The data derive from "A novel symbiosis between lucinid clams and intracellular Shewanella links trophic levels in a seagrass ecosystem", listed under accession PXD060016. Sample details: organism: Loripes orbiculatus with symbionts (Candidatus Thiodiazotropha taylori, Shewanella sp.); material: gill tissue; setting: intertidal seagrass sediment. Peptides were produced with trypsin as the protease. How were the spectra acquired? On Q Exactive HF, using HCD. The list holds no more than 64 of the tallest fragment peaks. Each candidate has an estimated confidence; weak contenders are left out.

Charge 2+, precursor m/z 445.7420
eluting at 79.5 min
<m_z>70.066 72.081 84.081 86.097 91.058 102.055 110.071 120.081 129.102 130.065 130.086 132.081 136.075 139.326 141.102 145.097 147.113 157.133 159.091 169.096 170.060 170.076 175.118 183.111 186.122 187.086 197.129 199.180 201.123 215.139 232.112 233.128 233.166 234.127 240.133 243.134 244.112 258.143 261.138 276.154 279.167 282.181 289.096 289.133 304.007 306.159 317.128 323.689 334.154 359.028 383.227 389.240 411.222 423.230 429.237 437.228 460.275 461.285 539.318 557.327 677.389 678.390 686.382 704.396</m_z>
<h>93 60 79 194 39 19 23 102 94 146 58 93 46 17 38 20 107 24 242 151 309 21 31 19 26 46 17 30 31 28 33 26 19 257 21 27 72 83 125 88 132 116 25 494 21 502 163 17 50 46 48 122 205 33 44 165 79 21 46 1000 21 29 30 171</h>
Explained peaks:
70.07 Imm-P
84.08 Imm-K-NH3
86.10 Imm-L/I
102.06 Imm-E
120.08 Imm-F
129.10 y1-H2O
130.09 y1-NH3
141.10 PA-CO internal
147.11 y1
159.09 Imm-W
169.10 PA internal
215.14 LE-CO internal
243.13 LE internal
258.14 y2-H2O
276.15 y2
279.17 y5²⁺
282.18 PAL internal
306.16 a2
334.15 b2
389.24 y3
411.22 PALE internal
437.23 prec-NH3²⁺
460.28 y4
539.32 y5-H2O
557.33 y5
686.38 y6-H2O
704.40 y6
Suggested sequence: WFPALEK [near certain]
PTMs: none | Chemical formula: C45H63N9O10 | Bonds covered: 6 of 6 | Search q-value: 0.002 | Source protein: Adenylyl-sulfate reductase subunit alpha (aprA, A0A9E4N5I0) | Order taken from the database: none